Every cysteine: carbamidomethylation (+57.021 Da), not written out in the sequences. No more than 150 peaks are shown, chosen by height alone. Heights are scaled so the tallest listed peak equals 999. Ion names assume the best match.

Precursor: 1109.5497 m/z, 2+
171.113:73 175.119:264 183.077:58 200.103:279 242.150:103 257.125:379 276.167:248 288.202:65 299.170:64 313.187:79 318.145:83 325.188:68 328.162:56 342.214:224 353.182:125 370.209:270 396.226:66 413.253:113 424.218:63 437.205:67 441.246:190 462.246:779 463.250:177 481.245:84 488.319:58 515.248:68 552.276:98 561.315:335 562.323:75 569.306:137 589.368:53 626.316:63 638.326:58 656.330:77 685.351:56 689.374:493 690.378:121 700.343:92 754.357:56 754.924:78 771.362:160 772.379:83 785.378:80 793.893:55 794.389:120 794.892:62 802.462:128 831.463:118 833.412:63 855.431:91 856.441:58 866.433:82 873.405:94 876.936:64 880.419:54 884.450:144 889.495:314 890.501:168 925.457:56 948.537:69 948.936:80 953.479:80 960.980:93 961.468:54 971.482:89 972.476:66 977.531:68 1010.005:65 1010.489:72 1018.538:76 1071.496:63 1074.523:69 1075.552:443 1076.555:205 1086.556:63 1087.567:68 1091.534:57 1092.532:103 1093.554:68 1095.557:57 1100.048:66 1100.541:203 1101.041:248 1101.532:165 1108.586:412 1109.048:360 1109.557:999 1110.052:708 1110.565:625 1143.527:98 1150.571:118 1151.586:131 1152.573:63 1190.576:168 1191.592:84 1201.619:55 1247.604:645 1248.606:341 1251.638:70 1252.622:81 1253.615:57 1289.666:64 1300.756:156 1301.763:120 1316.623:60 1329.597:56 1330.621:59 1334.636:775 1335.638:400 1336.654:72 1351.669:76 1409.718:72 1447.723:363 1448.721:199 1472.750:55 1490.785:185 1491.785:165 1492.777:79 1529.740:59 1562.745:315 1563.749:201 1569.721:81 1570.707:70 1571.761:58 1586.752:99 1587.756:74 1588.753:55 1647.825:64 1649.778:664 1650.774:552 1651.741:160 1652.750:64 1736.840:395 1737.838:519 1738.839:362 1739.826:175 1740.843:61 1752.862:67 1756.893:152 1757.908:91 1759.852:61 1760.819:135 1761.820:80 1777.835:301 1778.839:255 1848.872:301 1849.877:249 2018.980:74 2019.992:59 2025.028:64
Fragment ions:
y1 175.119
y2 276.167
y3 462.246
y4 561.315
y5 689.374
y6 802.462
y7 889.495
y8 1018.538
y9 1075.552
y10 1190.576
y11 1247.604
y12 1334.636
y13 1447.723
y14 1562.745
y15 1649.778
y16 1777.835
y17 1848.872
y19 2018.980
b2 200.103
b3 257.125
b4 370.209
b5 441.246
b6 569.306
b8 771.362
b9 884.450
b10 971.482
b12 1143.527
b14 1329.597
y12-H2O 1316.623
y16-NH3 1760.819
y16-H2O^2+ 880.419
b2-NH3 183.077
b4-NH3 353.182
b5-NH3 424.218
b6-NH3 552.276
b7-H2O 638.326
b9-H2O 866.433
b11-H2O 1010.489
a4 342.214
a5 413.253
parent-H2O^2+ 1100.541
internal GL 171.113
internal IQ 242.150
internal QGL 299.170
internal LAQ 313.187
y3 isotope 463.250
y4 isotope 562.323
y5 isotope 690.378
y7 isotope 890.501
y9 isotope 1076.555
parent-H2O^2+ isotope 1101.041
y11 isotope 1248.606
y12 isotope 1335.638
y13 isotope 1448.721
y14 isotope 1563.749
y15 isotope 1650.774
y16-NH3 isotope 1761.820
y16 isotope 1778.839
y17 isotope 1849.877
y19 isotope 2019.992
Candidate: AQGLAQSDLSGDGESIQVWTR (confidence 0.90)
Mods: none; Molecular formula: C93H148N28O35; Precursor mass error: +8.4 ppm

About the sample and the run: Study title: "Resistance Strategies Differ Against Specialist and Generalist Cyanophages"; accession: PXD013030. Recorded for this sample: organism: Synechococcus; treatment: cyanophage infection. Enzyme used for proteolysis: trypsin. The mass spectrometer used was Q Exactive, with HCD as the fragmentation method.